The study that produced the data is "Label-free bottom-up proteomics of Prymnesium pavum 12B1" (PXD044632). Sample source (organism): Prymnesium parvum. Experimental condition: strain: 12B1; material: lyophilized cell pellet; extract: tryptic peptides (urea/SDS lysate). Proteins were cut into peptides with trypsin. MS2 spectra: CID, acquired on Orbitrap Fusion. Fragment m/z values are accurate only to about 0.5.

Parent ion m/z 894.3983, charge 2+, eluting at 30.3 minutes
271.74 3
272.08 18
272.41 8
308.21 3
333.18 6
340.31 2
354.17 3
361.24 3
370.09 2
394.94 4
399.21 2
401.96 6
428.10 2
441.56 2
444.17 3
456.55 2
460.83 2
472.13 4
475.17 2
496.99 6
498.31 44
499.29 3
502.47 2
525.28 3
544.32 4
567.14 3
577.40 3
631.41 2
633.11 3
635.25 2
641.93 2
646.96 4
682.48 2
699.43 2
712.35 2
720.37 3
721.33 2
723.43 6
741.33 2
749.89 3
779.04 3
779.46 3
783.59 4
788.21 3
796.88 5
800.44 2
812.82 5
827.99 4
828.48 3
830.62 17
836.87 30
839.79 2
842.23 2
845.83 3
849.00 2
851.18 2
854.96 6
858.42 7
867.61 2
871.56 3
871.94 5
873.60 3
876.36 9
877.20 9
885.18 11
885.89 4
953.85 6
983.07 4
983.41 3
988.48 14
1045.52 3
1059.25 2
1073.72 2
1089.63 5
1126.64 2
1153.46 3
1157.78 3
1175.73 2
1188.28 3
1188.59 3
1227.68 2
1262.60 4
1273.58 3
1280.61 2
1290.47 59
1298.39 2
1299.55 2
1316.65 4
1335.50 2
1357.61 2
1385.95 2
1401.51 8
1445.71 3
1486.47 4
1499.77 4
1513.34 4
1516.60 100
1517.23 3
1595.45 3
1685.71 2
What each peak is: y4 (498.31), y9 (988.48), y10 +T (1089.63), y11 +V (1188.59), y12 +Q (1316.65), y13 +E (1445.71), y15 2+ +RA (836.87), b4 (472.13), b6 +QV (699.43), b7 +T (800.44), b12 (1290.47), y12-NH3 (1299.55), b6-NH3 (682.48), b12-NH3 (1273.58), a4 (444.17), b2 or y2 (272.08), y14 or b14 (1516.60), prec-H2O 2+ (885.18), y4 13C (499.29)
Top hit: DRAEQVTGGC[Carbamidomethyl]SEPEPR
Est. probability: 0.99
Chemical formula: C70H114N24O29S; Calculated mass: 1786.7904 Da; Precursor error: -4.7 ppm; Backbone bonds with an ion: 7 of 15; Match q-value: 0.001; From protein: CSD domain-containing protein (AB1Y20_008758, A0AB34ITB0); Residues: 138-153; Measured neutral mass: 1786.782 Da